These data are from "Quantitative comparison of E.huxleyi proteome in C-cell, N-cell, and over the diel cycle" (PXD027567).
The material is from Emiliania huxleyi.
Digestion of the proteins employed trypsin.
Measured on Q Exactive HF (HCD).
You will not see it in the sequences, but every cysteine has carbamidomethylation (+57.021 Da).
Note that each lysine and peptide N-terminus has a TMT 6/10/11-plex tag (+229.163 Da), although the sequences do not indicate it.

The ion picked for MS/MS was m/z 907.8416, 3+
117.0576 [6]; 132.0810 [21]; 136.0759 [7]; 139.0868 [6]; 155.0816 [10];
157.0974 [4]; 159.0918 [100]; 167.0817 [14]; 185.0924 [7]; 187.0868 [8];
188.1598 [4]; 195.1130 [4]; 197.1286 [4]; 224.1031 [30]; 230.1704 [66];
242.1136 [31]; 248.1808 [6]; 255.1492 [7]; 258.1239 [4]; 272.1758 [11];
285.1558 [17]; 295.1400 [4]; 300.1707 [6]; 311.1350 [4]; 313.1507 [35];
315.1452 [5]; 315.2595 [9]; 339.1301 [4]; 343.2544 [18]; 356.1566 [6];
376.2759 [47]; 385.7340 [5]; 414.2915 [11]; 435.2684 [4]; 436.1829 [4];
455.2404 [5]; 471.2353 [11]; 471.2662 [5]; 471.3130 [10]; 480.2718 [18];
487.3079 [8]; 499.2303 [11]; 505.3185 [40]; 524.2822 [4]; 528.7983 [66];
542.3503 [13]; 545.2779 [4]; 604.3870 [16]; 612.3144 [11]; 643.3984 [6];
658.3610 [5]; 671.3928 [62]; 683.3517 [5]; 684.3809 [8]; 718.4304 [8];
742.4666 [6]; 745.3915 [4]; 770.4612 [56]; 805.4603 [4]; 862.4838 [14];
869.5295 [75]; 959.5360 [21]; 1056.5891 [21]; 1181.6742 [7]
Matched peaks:
* 376.2759 = y1 +K
* 505.3185 = y2 +E
* 604.3870 = y3 +V
* 718.4304 = y4 +N
* 805.4603 = y5 +S
* 862.4838 = y6 +G
* 959.5360 = y7 +P
* 480.2718 = y7²⁺
* 1056.5891 = y8 +P
* 528.7983 = y8²⁺
* 343.2544 = b1 +I
* 414.2915 = b2 +A
* 471.3130 = b3 +G
* 542.3503 = b4 +A
* 671.3928 = b5 +E
* 770.4612 = b6 +V
* 869.5295 = b7 +V
* 1181.6742 = b11
* 487.3079 = y2-H2O
* 471.2662 = y7-H2O²⁺
* 315.2595 = a1
* 643.3984 = a5
* 742.4666 = a6
* 155.0816 = int. PG
* 157.0974 = int. PS-CO
* 167.0817 = int. PS-H2O
* 185.0924 = int. PS
* 195.1130 = int. PP
* 197.1286 = int. VP
* 224.1031 = int. PSG-H2O
* 242.1136 = int. PSG
* 258.1239 = int. AW
* 272.1758 = int. WL-CO
* 300.1707 = int. WL
* 313.1507 = int. PSGA
* 315.1452 = int. GAW
* 356.1566 = int. PGSN
* 499.2303 = int. PSGAW
* 612.3144 = int. PSGAWL
* 159.0918 = Imm-W
* 230.1704 = whole tag
Matches: {"IAGAEVVPSGAWLANPPGSNVEK": "99%"}
Mods: only the fixed ones
Molecular formula: C117[13C]8H199N29[15N]2O36
Organism: Emiliania huxleyi
Neutral mass: 2720.503 Da
Order taken from the database: P8-A11, W12-N15